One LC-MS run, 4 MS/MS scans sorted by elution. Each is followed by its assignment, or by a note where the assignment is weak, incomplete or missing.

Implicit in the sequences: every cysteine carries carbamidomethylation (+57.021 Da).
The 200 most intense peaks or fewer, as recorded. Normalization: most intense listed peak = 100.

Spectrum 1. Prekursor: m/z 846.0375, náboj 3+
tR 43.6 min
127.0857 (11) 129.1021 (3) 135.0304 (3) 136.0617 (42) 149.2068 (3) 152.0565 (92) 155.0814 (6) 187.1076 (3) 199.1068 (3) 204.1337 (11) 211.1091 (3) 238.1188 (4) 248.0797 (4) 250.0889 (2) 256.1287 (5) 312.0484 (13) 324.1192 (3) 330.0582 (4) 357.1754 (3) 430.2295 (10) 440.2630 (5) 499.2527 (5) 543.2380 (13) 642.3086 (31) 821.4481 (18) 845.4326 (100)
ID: GPTTGEGALDLSDVHS[+79.9663]PPKS[+79.9663]PEGK
Confidence in the match: 75%
Competing matches: GPTTGEGALDLS[+79.9663]DVHSPPKS[+79.9663]PEGK (prob. 15%)
Neutral mass: 2535.091 Da
Interpreted peaks (first sequence): a2 (127.09), y1-H2O (129.10), b2 (155.08), y2-NH3 (187.11), y2 (204.13), b3-H2O (238.12), b3 (256.13), b4 (357.18), y4 (430.23), y5-H3PO4 (499.25), b6 (543.24), y8-H3PO4 (821.45)

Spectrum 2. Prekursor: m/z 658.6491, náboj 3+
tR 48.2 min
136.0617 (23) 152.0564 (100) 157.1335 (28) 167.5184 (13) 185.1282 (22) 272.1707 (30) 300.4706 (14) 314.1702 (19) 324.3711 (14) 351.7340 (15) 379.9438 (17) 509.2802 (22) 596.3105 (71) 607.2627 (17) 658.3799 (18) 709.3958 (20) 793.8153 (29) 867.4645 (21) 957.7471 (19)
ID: ALEVAGPDGQASAISPAS[+79.9663]PR
Confidence in the match: 90%
Competing matches: none found
Formula: C80H133N24O32P
Neutral mass: 1972.925 Da
Interpreted peaks: a2 (157.13), b2 (185.13), y2 (272.17), b3 (314.17), y5-H3PO4 (509.28), y6-H3PO4 (596.31), y5 (607.26), y7-H3PO4 (709.40), y9-H3PO4 (867.46)

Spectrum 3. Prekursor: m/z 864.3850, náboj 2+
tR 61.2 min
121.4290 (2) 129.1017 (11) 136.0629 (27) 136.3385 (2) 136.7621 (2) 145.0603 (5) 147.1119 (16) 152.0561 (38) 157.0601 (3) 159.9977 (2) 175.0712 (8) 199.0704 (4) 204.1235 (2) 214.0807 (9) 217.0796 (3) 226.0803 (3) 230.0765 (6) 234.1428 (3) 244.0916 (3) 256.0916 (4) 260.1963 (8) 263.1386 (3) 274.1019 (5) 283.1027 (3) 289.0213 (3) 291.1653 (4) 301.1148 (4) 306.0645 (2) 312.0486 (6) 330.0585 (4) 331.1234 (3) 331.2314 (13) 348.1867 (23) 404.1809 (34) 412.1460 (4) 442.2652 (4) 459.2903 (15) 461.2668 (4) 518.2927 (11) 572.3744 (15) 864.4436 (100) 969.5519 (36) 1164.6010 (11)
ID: SSGSEGSS[+79.9663]PNWLQALK
Confidence in the match: 60%
Competing matches: SSGSEGS[+79.9663]SPNWLQALK (prob. 20%)
Neutral mass: 1726.755 Da
Interpreted peaks (first sequence): y1-H2O (129.10), y1 (147.11), b2-H2O (157.06), b2 (175.07), b3-H2O (214.08), internal GSE-H2O (256.09), y2 (260.20), internal GSE (274.10), b4-H2O (301.11), internal GSEG (331.12), y3 (331.23), y4-NH3 (442.27), y4 (459.29), y5 (572.37), y8 (969.55)

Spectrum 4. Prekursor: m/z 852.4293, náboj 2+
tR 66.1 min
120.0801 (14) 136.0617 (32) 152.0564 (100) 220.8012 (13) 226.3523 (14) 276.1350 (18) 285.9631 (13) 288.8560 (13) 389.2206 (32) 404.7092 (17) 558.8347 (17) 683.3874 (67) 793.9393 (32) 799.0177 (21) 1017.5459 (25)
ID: QFLISPPAS[+79.9663]PPVGWK
Confidence in the match: 75%
Competing matches: QFLIS[+79.9663]PPASPPVGWK (prob. 10%)
Neutral mass: 1702.844 Da
Interpreted peaks (first sequence): immonium F (120.08), b2 (276.14), b3 (389.22), y6 (683.39), y10-H3PO4 (1017.55)

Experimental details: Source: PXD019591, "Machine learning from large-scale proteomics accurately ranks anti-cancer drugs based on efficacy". The analysed material came from Homo sapiens. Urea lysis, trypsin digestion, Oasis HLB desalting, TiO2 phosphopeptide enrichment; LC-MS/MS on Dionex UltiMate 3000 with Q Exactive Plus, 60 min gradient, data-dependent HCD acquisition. Sample details: material: cancer cell line. Peptides were generated by digestion with trypsin. Recorded on Q Exactive Plus.